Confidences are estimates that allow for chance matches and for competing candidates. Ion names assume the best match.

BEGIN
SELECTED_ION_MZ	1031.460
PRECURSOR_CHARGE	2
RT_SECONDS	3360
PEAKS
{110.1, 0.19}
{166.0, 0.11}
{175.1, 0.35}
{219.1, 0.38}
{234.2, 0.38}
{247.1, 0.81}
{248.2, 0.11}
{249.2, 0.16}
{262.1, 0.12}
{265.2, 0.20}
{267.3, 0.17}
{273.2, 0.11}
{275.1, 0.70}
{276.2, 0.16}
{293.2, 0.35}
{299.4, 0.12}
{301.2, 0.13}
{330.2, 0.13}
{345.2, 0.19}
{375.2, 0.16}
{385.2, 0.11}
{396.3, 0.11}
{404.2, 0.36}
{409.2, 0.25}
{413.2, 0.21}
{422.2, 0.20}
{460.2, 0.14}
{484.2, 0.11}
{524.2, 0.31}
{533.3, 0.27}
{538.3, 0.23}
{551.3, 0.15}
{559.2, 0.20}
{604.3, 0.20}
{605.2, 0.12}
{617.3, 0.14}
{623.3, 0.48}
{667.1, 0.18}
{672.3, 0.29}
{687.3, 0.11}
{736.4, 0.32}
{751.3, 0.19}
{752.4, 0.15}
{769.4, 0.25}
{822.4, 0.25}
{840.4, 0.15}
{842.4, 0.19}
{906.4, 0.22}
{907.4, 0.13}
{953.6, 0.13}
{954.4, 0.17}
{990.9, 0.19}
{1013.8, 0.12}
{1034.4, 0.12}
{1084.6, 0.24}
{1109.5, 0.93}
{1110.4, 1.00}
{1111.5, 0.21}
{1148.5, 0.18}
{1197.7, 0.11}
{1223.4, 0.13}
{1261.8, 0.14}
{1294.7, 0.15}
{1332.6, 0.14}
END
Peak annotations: 175.1 -> y1, 375.2 -> y3, 538.3 -> y4, 1109.5 -> y9, 293.2 -> b2, 422.2 -> b3, 551.3 -> b4, 769.4 -> b6, 840.4 -> b7, 953.6 -> b8, 275.1 -> b2-H2O, 404.2 -> b3-H2O, 533.3 -> b4-H2O, 604.3 -> b5-H2O, 751.3 -> b6-H2O, 822.4 -> b7-H2O, 265.2 -> a2, 110.1 -> imm. H
Best candidate: (+42.01)-LHEEAM(+15.99)ALPSEEEYAER (more likely than not, 70%)
Observed mass: 2060.905 Da

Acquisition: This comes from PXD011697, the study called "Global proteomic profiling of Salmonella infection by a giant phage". The sample comes from Salmonella phage SPN3US. Conditions of this sample: material: cells; medium: M9CA medium with glucose. Enzyme: trypsin. Analysis was carried out on Orbitrap Fusion Lumos. Fragment m/z values are accurate only to about 0.5.